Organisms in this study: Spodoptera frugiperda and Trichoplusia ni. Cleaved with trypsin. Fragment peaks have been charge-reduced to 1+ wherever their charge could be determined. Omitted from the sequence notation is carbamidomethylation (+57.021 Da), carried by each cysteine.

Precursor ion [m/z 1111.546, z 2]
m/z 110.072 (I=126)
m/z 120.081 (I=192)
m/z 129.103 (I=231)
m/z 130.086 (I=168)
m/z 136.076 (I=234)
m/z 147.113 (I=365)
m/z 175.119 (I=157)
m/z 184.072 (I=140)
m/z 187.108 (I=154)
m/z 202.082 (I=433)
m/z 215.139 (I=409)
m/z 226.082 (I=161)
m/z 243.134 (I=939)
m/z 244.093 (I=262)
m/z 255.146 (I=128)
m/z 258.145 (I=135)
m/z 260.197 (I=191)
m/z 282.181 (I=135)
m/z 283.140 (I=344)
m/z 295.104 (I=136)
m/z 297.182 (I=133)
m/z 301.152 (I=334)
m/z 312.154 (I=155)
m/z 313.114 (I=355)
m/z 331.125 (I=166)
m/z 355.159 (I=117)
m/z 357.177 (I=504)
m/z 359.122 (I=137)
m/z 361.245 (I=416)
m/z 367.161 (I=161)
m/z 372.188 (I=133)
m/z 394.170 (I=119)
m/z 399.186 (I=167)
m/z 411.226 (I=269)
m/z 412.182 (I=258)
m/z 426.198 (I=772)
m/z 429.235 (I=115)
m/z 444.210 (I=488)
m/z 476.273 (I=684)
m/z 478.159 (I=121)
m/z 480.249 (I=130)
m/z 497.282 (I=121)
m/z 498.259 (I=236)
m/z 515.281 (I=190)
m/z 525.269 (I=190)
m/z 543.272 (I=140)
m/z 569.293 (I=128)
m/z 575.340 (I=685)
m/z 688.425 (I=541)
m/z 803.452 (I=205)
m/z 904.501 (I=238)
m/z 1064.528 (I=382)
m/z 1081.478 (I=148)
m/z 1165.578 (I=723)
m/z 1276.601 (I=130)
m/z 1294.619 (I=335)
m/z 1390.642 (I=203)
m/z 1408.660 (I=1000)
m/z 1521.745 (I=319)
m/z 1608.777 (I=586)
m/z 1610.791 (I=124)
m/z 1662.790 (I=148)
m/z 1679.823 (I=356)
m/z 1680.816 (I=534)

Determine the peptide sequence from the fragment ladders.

The precursor m/z of 1111.546 at charge 2+ translates to a neutral mass of 2221.077 Da.

We read the y series from the C-terminus, starting from water plus a proton (19.018):
y1 147.113: +128.095 = K
y2 260.197: +113.084 = L/I
y3 361.245: +101.048 = T
y4 476.273: +115.028 = D
y5 575.340: +99.067 = V
y6 688.425: +113.085 = L/I
y7 803.452: +115.027 = D
y8 904.501: +101.049 = T
y9 1064.528: +160.027 = C(+57.02)
y10 1165.578: +101.050 = T
y11 1294.619: +129.041 = E
y12 1408.660: +114.041 = N
y13 1521.745: +113.085 = L/I
y14 1608.777: +87.032 = S
y15 1679.823: +71.046 = A
Gap from the last y ion to MH+: 542.26 = an unresolved gap

Starting from a proton (1.007), the b series reads from the N-terminus:
b2 243.134: +242.127 = a gap (could be E + L/I, or K + N, in either order)
b3 357.177: +114.043 = N
b4 444.210: +87.033 = S
b5 543.272: +99.062 = V

The steps fix {242.127}NSVASLNETCTDLVDTLK, where a mass stands for residues that they leave open. L is written for L/I.

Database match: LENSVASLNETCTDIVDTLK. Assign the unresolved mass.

- LE: calculated 242.127, observed 242.127
Peptide mass: 2221.078 Da (calculated).

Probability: 99%
Annotated peaks:
mz,ion
147.113,y1
260.197,y2
361.245,y3
476.273,y4
575.340,y5
688.425,y6
803.452,y7
904.501,y8
1064.528,y9
1165.578,y10
1294.619,y11
1408.660,y12
1521.745,y13
1608.777,y14
1679.823,y15
243.134,b2
357.177,b3
444.210,b4
543.272,b5
129.103,y1-H2O
130.086,y1-NH3
1276.601,y11-H2O
1390.642,y12-H2O
1662.790,y15-NH3
426.198,b4-H2O
525.269,b5-H2O
215.139,a2
515.281,a5
184.072,int. NS-H2O
187.108,int. SV
202.082,int. NS
226.082,int. EN-H2O
244.093,int. EN
258.145,int. SVA
283.140,int. NSV-H2O
301.152,int. NSV
313.114,int. ENS-H2O
331.125,int. ENS
372.188,int. NSVA
429.235,int. TDIV
478.159,int. TCTD
1680.816,y15 iso1